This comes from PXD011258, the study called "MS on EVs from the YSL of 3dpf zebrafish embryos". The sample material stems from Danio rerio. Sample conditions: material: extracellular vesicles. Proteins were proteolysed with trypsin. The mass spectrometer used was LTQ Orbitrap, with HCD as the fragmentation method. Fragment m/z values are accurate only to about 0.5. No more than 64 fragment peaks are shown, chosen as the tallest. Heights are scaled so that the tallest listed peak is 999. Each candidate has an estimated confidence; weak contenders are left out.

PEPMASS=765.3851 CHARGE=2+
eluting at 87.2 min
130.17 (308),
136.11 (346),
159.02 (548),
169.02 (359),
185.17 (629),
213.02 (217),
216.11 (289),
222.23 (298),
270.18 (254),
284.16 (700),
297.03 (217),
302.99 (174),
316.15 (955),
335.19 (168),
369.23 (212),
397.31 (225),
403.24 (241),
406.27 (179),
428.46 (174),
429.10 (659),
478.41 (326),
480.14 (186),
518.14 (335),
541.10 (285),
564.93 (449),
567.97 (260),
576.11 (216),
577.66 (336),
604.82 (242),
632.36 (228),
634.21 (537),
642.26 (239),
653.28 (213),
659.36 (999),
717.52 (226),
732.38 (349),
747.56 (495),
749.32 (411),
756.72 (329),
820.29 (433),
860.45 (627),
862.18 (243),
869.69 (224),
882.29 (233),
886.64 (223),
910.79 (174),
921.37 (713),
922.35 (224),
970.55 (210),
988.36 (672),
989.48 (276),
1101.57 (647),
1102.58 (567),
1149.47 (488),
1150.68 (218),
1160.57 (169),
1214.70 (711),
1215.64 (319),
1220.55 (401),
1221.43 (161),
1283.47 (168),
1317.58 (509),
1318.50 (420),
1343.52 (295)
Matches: {"VLPADLTADLDAC(+57.02)R": 0.99}
Mods: carbamidomethylation on C13
Formula: C64H108N18O23S
Calculated mass: 1528.7555 Da
Precursor error: +0.1 ppm
Explained intensity: 29%
Backbone bonds with an ion: 9 of 13
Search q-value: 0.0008
Protein match: Trifunctional purine biosynthetic protein adenosine-3 isoform X1 (gart, A0AC58JEW7)
Location: 694-707
Protein's organism: Danio rerio
Peak labels: y12++ 659.36, y8 921.37, a2 185.17, y5 634.21, y12 1317.58, y10 1149.47, y7 820.29, y12 isotope 1318.50, y6 749.32, y11 1220.55, parent-H2O++ 756.72, y8 isotope 922.35, b2 213.02, y3 406.27, y2 335.19, y11 isotope 1221.43